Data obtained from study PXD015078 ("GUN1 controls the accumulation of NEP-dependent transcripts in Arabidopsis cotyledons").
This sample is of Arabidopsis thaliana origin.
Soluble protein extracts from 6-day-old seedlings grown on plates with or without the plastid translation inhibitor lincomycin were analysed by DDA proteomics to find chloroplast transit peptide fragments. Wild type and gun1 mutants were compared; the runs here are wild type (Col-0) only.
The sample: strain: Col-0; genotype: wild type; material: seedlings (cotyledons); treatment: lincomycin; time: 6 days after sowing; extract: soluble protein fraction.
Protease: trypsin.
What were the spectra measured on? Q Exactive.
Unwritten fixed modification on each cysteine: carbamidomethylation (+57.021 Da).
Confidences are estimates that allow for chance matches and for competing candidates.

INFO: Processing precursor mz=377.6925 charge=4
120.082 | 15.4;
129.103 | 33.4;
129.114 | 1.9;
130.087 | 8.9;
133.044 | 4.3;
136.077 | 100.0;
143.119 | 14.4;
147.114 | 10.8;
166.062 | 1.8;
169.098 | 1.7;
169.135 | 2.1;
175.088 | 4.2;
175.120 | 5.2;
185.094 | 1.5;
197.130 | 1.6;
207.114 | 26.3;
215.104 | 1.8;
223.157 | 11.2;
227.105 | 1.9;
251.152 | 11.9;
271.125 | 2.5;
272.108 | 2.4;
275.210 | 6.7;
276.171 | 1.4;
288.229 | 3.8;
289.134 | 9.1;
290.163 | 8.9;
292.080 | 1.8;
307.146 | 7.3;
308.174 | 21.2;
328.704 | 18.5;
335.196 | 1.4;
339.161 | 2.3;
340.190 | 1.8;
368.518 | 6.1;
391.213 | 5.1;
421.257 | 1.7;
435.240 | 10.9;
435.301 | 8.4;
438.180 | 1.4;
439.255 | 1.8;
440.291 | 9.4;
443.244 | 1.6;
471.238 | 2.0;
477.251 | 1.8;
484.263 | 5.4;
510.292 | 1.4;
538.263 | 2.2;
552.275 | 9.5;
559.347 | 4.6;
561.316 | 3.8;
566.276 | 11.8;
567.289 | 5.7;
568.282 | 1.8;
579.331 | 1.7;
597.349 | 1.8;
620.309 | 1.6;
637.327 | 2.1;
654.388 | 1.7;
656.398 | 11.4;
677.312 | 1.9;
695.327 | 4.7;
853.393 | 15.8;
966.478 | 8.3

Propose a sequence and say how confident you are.
AYGIHLGTEMCKK
Posterior probability: 99%
Other candidates: n/a

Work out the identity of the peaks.
147.114 (y1+), 275.210 (y2+), 435.240 (y3+), 566.276 (y4+), 695.327 (y5+), 853.393 (y7+), 966.478 (y8+), 552.275 (y9++), 368.518 (y9+++), 637.327 (y11++), 129.103 (y1-H2O+), 130.087 (y1-NH3+), 677.312 (y5-H2O+), 339.161 (y5-H2O++), 207.114 (a2+), 223.157 (int. IH-CO), 251.152 (int. IH), 289.134 (int. CK), 292.080 (int. MC), 308.174 (int. GIH), 421.257 (int. GIHL), 471.238 (int. YGIH), 133.044 (Imm-C(cam)), 136.077 (Imm-Y)